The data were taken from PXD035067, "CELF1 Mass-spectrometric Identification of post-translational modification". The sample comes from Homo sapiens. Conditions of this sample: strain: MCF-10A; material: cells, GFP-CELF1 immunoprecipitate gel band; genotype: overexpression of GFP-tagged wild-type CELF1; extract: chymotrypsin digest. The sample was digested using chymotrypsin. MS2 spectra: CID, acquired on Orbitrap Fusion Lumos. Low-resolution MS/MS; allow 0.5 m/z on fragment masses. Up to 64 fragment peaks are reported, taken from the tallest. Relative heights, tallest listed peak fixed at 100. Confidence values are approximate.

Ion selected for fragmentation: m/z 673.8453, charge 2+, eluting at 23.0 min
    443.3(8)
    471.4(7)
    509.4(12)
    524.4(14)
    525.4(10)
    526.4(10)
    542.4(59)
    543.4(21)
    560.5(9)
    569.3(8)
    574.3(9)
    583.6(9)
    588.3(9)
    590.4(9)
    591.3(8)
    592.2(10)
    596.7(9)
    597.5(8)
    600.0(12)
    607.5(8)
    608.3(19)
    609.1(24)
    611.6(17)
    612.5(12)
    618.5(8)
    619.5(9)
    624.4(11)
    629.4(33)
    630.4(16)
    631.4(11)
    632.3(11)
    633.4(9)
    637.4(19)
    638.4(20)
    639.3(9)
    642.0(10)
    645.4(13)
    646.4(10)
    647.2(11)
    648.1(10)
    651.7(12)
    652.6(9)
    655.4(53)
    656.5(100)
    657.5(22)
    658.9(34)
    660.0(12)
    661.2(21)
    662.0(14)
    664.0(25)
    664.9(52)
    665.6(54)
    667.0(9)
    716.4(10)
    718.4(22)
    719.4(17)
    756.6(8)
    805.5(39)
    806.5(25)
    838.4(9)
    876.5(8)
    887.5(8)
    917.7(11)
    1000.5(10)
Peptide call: LQQTASSGNLNTL
Assignment confidence: almost certain, 99%
Modifications: none
Elemental formula: C55H95N17O22
Calculated monoisotopic mass: 1345.6838 Da
Error: -5.7 ppm
Share of listed intensity explained: 31%
Backbone bonds with an ion: 7 of 12
Source protein: CUGBP Elav-like family member 1 (CELF1, Q92879)
Position in protein: 235-247
Protein's organism: Homo sapiens
Observed mass: 1345.676 Da
Order not shown by the fragments: L1-T4, N11-L13
Assignments: 471.4 -> b4 | 524.4 -> b5-H2O | 542.4 -> b5 | 543.4 -> b5 M+1 | 574.3 -> y5 | 629.4 -> b6 | 630.4 -> b6 M+1 | 664.9 -> prec-H2O(2+) | 716.4 -> b7 | 718.4 -> y7 | 756.6 -> b8-NH3 | 805.5 -> y8 | 806.5 -> y8 M+1 | 876.5 -> y9 | 887.5 -> b9 | 1000.5 -> b10